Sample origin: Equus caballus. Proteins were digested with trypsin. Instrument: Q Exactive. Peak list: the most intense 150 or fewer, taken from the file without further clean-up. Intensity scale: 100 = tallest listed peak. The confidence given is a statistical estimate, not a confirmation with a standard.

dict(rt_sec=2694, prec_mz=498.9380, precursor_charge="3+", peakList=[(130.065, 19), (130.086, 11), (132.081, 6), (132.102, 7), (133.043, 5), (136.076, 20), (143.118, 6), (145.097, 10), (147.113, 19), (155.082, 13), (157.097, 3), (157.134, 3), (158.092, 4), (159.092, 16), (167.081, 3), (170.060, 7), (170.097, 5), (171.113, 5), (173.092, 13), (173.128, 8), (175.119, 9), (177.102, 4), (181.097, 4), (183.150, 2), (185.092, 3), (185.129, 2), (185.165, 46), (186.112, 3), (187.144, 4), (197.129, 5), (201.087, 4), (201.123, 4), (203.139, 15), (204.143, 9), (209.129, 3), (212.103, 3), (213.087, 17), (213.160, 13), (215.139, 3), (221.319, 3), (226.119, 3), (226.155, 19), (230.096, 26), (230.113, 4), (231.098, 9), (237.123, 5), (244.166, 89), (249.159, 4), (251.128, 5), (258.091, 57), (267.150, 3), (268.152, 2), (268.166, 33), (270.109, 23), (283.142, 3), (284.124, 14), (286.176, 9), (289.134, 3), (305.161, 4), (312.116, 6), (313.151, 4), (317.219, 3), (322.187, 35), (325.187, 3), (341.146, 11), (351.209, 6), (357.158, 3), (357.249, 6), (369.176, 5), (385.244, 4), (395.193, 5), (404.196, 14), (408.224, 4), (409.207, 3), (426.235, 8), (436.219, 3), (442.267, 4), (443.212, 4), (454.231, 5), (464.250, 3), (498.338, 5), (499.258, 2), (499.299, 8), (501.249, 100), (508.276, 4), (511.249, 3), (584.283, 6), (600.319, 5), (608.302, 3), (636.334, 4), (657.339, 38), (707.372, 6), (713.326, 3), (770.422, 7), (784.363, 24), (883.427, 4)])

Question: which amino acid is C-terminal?
Lysine (K).

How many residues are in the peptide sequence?
Residues: 15.

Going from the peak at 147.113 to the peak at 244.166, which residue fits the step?
Observed difference: 97.053. Matching residue: proline (P). Residue mass: 97.053.

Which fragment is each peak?
y(1)-NH3 = 130.086, imm C(cam) = 133.043, a(2) = 145.097, y(1) = 147.113, b(2)-H2O = 155.082, b(2) = 173.092, y(2)-H2O = 226.155, y(2) = 244.166, y(4)++ = 251.128, b(3)-H2O = 268.166, internal-GPD = 270.109, internal-PDA = 284.124, b(3) = 286.176, internal-GPDA = 341.146, internal-VPC[Carbamidomethyl] = 357.158, a(4) = 357.249, internal-VGPD = 369.176, b(4) = 385.244, y(3) = 404.196, b(5) = 442.267, internal-PDALG = 454.231, y(4) = 501.249, y(5) = 600.319, b(7)-H2O = 636.334, y(6) = 657.339, b(8)-H2O = 707.372, y(7) = 770.422

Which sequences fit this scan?
ATLVGPDALGVPC[Carbamidomethyl]PK - confident

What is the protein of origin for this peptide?
Procollagen C-endopeptidase enhancer (PCOLCE, F6WZ69), residues 363 to 377.